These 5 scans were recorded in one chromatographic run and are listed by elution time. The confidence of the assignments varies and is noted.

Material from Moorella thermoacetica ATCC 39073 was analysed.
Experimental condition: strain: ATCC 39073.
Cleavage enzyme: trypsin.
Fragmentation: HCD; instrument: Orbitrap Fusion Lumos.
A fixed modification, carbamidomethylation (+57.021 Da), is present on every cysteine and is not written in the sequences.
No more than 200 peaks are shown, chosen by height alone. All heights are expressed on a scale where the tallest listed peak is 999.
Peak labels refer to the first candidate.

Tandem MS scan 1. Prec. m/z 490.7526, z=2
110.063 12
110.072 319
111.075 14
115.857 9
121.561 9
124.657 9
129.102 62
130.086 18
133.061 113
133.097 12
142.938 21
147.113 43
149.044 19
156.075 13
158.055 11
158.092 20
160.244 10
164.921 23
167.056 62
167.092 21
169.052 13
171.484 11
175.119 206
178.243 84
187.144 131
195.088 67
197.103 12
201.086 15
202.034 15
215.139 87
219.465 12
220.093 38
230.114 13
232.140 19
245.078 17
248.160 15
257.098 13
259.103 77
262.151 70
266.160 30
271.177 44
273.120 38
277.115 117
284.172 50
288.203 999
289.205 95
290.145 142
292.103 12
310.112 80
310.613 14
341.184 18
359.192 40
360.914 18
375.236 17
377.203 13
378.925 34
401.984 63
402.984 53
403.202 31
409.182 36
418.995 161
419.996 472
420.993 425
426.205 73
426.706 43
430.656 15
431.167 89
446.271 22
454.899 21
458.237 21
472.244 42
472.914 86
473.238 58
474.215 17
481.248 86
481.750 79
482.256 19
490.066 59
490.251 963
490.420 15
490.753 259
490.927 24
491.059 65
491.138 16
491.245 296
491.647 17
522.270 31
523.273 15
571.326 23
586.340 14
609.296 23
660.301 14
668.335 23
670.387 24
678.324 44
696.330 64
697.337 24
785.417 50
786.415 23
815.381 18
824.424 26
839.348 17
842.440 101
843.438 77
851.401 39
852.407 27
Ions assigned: 147.113 y1 +K | 284.172 y2 +H | 458.237 y4 +SS | 571.326 y5 +I | 670.387 y6 +V | 785.417 y7 +D | 842.440 y8 +G | 195.088 b2 +HG | 310.112 b3 +D | 409.182 b4 +V | 522.270 b5 +I | 609.296 b6 +S | 696.330 b7 +S | 129.102 y1-H2O | 130.086 y1-NH3 | 266.160 y2-H2O | 824.424 y8-H2O | 292.103 b3-H2O | 678.324 b7-H2O | 815.381 b8-H2O | 167.092 a2 | 668.335 a7 | 481.248 prec-H2O^2 | 490.251 prec^2 | 110.072 imm H | 111.075 imm H 13C | 481.750 prec-H2O^2 13C | 482.256 prec-H2O^2 13C2 | 490.753 prec^2 13C | 523.273 b5 13C | 697.337 b7 13C | 786.415 y7 13C | 843.438 y8 13C
Rank 1: HGDVISSHK picked at isotope +1 (confidence 99%)
Monoisotopic mass: 978.4883 Da

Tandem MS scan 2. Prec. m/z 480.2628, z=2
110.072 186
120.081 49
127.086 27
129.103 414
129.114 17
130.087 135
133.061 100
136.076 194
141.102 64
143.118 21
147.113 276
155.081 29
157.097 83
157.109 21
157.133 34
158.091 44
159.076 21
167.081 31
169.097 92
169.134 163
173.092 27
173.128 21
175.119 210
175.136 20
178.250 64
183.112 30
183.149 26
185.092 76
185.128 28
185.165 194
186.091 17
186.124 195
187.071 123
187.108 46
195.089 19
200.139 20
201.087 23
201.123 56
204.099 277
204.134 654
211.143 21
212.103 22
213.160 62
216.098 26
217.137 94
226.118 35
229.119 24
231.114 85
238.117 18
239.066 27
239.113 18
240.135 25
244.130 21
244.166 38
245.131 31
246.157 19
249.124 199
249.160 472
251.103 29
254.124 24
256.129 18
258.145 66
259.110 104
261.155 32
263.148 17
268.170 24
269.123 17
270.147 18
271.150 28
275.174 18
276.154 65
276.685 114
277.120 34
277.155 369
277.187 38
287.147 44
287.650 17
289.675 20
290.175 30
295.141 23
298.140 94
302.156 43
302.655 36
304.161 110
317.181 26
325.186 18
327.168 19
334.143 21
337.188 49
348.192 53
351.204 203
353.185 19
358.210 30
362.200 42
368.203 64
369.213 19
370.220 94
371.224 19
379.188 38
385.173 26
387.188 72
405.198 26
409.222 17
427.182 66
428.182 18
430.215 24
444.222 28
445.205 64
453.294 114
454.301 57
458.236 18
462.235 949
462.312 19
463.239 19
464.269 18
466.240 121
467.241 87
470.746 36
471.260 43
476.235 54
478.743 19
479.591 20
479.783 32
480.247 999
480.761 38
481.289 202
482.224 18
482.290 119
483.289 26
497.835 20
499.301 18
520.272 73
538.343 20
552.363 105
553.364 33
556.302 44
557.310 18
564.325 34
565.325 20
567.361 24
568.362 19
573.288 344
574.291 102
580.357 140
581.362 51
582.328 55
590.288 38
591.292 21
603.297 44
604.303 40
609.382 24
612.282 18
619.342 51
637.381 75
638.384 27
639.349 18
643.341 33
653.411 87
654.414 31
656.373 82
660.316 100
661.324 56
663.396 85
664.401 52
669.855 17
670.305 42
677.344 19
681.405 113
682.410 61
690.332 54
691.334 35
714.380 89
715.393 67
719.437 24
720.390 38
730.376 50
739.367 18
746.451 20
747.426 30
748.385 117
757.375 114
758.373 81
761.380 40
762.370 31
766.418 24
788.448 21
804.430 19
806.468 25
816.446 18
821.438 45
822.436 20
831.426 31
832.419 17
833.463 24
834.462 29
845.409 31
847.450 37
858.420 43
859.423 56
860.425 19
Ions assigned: 147.113 y1 +K | 244.166 y2 +P | 358.210 y3 +N | 556.302 y5 +PT | 643.341 y6 +S | 714.380 y7 +A | 845.409 y8 +M | 245.131 b2 +LM | 129.103 y1-H2O | 130.087 y1-NH3 | 270.147 y5-NH3^2 | 217.137 a2 | 470.746 prec-H2O^2 | 557.310 y5 13C
Rank 1: LMASPTNPK picked at isotope +1 (confidence 55%) or IMASPTNPK picked at isotope +1 (confidence 20%)

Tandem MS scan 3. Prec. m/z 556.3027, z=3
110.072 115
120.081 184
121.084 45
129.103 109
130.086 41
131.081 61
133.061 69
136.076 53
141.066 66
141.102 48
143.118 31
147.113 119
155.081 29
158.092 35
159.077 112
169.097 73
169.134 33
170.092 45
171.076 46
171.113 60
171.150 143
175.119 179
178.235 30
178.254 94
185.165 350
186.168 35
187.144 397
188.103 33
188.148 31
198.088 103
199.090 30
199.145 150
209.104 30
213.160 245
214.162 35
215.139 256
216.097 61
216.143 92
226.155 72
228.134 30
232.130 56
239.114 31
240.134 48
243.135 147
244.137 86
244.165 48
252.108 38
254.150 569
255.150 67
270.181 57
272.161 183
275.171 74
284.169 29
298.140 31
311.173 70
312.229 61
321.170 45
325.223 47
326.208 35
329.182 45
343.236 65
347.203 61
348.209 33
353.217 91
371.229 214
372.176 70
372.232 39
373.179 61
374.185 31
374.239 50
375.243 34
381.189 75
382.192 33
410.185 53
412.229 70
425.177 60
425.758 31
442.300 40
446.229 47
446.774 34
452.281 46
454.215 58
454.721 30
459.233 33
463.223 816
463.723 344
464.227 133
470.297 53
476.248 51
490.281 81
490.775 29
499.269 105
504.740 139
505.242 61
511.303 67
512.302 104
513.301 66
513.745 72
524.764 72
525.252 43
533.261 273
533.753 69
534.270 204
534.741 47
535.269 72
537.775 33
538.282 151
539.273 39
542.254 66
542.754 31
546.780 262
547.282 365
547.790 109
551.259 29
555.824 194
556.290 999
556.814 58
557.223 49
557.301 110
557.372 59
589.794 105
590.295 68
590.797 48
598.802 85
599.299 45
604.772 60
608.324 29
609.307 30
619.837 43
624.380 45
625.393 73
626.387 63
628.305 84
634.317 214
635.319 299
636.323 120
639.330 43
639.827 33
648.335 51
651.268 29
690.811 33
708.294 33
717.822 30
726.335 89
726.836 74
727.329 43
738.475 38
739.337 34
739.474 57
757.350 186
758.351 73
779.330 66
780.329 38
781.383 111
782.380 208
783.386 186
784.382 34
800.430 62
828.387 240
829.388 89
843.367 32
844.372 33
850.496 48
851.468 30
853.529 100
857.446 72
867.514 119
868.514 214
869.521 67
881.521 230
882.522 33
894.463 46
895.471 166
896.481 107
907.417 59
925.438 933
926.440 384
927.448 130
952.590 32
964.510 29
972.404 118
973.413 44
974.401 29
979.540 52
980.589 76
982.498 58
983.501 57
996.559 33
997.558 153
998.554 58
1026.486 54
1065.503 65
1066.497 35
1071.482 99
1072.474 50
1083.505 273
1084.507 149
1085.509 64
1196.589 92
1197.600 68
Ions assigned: 147.113 y1 +K | 275.171 y3 +GA | 412.229 y4 +H | 628.305 y6 +ES | 757.350 y7 +E | 828.387 y8 +A | 925.438 y9 +P | 463.223 y9^2 | 1026.486 y10 +T | 513.745 y10^2 | 1083.505 y11 +G | 542.254 y11^2 | 1196.589 y12 +L | 598.802 y12^2 | 648.335 y13^2 +V | 159.077 b2 +GT | 272.161 b3 +I | 371.229 b4 +V | 470.297 b5 +V | 129.103 y1-H2O | 130.086 y1-NH3 | 739.337 y7-H2O | 907.417 y9-H2O | 454.215 y9-H2O^2 | 504.740 y10-H2O^2 | 1065.503 y11-H2O | 589.794 y12-H2O^2 | 639.330 y13-H2O^2 | 141.066 b2-H2O | 254.150 b3-H2O | 353.217 b4-H2O | 131.081 a2 | 244.165 a3 | 343.236 a4 | 442.300 a5 | 141.102 int PA-CO | 143.118 int LG-CO | 169.097 int PA | 171.113 int LG | 171.150 int VV-CO | 185.165 int IV-CO | 187.144 int TI-CO | 199.145 int VV | 213.160 int IV | 215.139 int TI | 270.181 int VLG | 298.140 int PAE | 312.229 int IVV | 110.072 imm H | 186.168 int IV-CO 13C | 188.148 int TI-CO 13C | 214.162 int IV 13C | 216.143 int TI 13C | 255.150 b3-H2O 13C | 372.232 b4 13C | 454.721 y9-H2O^2 13C | 463.723 y9^2 13C | 464.227 y9^2 13C2 | 505.242 y10-H2O^2 13C | 542.754 y11^2 13C | 590.295 y12-H2O^2 13C | 590.797 y12-H2O^2 13C2 | 599.299 y12^2 13C | 639.827 y13-H2O^2 13C | 758.351 y7 13C | 829.388 y8 13C | 926.440 y9 13C | 927.448 y9 13C2 | 1066.497 y11-H2O 13C | 1084.507 y11 13C | 1085.509 y11 13C2 | 1197.600 y12 13C
Rank 1: GTIVVLGTPAEESHGAK picked at isotope +1 (confidence 99%)
Monoisotopic mass: 1664.8733 Da
From protein: Peptidase M20 domain-containing protein 2 (Moth_2292, Q2RG60)
Species: Moorella thermoacetica

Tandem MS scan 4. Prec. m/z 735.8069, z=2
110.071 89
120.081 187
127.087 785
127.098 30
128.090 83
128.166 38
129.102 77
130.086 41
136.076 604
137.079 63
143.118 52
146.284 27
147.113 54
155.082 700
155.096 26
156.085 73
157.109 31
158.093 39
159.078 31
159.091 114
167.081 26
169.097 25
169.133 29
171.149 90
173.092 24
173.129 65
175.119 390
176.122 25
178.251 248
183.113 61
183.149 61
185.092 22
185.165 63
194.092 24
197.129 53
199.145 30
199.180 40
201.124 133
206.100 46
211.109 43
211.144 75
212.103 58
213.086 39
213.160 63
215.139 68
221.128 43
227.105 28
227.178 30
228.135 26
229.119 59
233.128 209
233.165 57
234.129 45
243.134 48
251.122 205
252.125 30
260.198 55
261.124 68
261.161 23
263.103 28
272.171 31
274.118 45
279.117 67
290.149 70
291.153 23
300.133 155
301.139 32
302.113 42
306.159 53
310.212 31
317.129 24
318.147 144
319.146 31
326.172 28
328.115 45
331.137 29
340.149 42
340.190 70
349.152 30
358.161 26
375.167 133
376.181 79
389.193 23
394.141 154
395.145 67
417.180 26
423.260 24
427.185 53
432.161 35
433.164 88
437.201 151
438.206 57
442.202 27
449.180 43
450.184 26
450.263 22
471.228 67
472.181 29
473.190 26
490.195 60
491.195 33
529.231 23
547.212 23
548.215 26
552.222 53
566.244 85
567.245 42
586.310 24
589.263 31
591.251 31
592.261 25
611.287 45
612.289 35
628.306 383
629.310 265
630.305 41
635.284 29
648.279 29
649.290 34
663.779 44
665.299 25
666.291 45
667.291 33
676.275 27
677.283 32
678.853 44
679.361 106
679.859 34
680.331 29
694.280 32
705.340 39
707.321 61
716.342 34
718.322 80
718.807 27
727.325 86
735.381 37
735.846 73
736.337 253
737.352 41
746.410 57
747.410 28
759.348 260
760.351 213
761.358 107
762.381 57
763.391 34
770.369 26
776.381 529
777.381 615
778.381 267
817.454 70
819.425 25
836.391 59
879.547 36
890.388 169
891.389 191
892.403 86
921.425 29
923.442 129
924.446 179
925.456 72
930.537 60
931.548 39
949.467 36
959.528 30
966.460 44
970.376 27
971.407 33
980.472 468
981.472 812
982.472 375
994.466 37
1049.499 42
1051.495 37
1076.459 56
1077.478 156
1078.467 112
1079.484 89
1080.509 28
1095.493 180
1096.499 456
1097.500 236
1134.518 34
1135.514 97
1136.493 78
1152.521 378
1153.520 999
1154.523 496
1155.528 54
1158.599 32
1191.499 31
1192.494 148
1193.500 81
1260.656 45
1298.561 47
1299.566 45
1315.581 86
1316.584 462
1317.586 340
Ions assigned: 175.119 y1 +R | 290.149 y2 +D | 628.306 y6 | 759.348 y7 +M | 890.388 y8 +M | 1076.459 y9 +W | 1191.499 y10 +D | 279.117 b2 +MF | 394.141 b3 +D | 157.109 y1-H2O | 158.093 y1-NH3 | 251.122 a2 | 120.081 imm F | 159.091 imm W | 176.122 y1 13C | 252.125 a2 13C | 291.153 y2 13C | 395.145 b3 13C | 629.310 y6 13C | 760.351 y7 13C | 761.358 y7 13C2 | 891.389 y8 13C | 1192.494 y10 13C | 1193.500 y10 13C2
Rank 1: MFDWMMPSGPDR picked at isotope +1 (confidence 90%)
Monoisotopic mass: 1468.5938 Da
From protein: Pyridine nucleotide-disulfide oxidoreductase family protein (Moth_0437, Q2RLC1)
Species: Moorella thermoacetica

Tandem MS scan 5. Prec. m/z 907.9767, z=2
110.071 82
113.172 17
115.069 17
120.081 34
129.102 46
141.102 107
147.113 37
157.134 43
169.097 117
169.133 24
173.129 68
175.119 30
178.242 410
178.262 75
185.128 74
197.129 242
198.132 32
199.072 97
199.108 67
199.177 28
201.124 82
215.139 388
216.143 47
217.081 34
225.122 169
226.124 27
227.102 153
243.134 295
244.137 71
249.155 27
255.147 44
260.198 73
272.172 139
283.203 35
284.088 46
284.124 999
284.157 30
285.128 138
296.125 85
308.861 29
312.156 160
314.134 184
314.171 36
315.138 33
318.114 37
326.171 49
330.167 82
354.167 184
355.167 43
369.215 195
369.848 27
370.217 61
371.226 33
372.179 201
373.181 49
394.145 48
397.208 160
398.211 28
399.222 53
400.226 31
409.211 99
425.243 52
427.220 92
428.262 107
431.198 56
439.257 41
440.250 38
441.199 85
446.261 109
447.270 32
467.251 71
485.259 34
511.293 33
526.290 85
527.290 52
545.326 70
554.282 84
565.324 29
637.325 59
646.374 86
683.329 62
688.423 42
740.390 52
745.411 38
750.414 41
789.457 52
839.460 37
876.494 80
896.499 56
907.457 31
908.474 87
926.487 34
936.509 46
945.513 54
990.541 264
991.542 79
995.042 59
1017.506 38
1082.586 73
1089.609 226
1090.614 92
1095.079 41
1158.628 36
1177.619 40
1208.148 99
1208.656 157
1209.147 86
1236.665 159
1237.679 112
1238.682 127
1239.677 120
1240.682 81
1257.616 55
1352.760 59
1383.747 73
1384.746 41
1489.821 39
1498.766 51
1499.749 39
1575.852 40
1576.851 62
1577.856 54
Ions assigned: 175.119 y1 +R | 272.172 y2 +P | 428.262 y4 +GV | 688.423 y6 +FI | 789.457 y7 +T | 876.494 y8 +S | 990.541 y9 +N | 1089.609 y10 +V | 1236.665 y11 +F | 1383.747 y12 +F | 1498.766 y13 +D | 185.128 b2 +LA | 431.198 b4 +MD | 255.147 y2-NH3 | 157.134 a2 | 120.081 imm F | 991.542 y9 13C | 1090.614 y10 13C | 1384.746 y12 13C
Rank 1: LAMDFFVNSTFIGVPR picked at isotope +1 (confidence 99%)
Monoisotopic mass: 1812.9233 Da